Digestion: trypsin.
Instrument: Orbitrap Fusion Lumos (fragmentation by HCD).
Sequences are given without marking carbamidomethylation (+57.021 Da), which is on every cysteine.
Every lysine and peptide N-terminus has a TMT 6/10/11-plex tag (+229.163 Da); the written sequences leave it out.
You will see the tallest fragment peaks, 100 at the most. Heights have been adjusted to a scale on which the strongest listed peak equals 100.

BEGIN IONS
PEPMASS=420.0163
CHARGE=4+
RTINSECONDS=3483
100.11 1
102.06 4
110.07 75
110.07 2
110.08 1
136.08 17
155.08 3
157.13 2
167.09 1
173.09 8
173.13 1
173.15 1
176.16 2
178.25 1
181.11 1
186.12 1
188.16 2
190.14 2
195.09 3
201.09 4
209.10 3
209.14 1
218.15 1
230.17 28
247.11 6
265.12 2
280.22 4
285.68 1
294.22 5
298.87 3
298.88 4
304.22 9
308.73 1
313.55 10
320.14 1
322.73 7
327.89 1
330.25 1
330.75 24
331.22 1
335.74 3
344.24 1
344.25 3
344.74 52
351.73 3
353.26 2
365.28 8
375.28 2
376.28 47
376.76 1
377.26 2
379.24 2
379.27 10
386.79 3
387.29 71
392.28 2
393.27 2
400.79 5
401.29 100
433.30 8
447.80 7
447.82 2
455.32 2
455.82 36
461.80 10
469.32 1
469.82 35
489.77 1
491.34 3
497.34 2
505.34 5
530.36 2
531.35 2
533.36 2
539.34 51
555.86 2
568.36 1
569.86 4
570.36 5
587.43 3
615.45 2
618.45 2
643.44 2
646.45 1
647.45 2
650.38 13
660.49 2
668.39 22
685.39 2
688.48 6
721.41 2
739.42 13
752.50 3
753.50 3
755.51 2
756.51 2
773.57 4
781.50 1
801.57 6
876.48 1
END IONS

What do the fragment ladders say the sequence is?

The precursor ion (m/z 420.0163, charge 4+) has a neutral mass of 1676.036 Da.

y ladder, starting at 19.018 for water plus a proton, read from the C-terminus:
y1 376.28: +357.26 = K(+229.16)
y2 539.34: +163.06 = Y
y3 668.39: +129.05 = E
y4 739.42: +71.03 = A
y5 876.48: +137.06 = H
Remaining mass between the last y ion and MH+: 800.56 = unidentified residues

b-ion ladder, read starting at the N-terminus, from a single proton (1.007):
b1 587.43: +586.42 = K(+229.16) with the terminal +229.16
b2 688.48: +101.05 = T
b3 801.57: +113.09 = L/I

Sequence matched: KTLHAEYK (theoretical mass 1676.023 Da). The steps do not tell L from I, so the letters chosen there are not shown by the ladders.

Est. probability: 99%
Annotation:
- immonium E, 102.06
- immonium H, 110.07
- immonium Y, 136.08
- internal AE-CO, 173.09
- internal HA-CO, 181.11
- internal AE, 201.09
- internal HA, 209.10
- cleaved tag, 230.17
- b1^2, 294.22
- b4^3, 313.55
- b2-H2O^2, 335.74
- b2^2, 344.74
- y1, 376.28
- b3-H2O^2, 392.28
- b3^2, 401.29
- b4^2, 469.82
- b5^2, 505.34
- y2, 539.34
- b6^2, 569.86
- b6^2 13C, 570.36
- b1, 587.43
- y3-H2O, 650.38
- a2, 660.49
- y3, 668.39
- b2, 688.48
- y4-H2O, 721.41
- y4, 739.42
- a3, 773.57
- b3, 801.57
- y5, 876.48